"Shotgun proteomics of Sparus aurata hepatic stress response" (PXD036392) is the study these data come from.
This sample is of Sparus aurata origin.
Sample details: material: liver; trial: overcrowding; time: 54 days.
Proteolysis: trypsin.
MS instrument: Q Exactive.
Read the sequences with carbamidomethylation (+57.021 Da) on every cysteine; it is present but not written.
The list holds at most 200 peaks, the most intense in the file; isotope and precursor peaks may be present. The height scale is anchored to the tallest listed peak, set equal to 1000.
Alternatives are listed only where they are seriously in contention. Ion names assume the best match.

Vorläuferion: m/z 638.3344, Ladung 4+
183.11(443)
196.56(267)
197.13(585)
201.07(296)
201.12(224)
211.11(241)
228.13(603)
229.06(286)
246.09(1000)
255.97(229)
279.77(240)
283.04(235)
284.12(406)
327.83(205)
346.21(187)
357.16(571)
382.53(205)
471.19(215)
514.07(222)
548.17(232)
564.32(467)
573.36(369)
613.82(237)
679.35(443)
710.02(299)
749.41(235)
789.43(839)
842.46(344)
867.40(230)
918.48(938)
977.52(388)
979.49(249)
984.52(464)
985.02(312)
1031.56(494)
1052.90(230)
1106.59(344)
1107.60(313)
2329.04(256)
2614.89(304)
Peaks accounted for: y4+ at 564.32 | y5+ at 679.35 | y9+ at 1106.59 | y14++ at 842.46 | b2+ at 228.13 | b8+ at 867.40 | y10-NH3++ at 613.82 | b2-NH3+ at 211.11 | internal PAD at 284.12 | internal PVC at 357.16 | y9+ 13C at 1107.60
Sequence: INPVCPADLVIDHSIQVDFNRK
Estimated confidence: possible
Precursor neutral mass: 2549.308 Da
Another precursor seems to contribute: MNLESEIEALK [z=2] - b2+ at 246.09 | y5+ at 573.36 | y7+ at 789.43 | y8+ at 918.48 | y9+ at 1031.56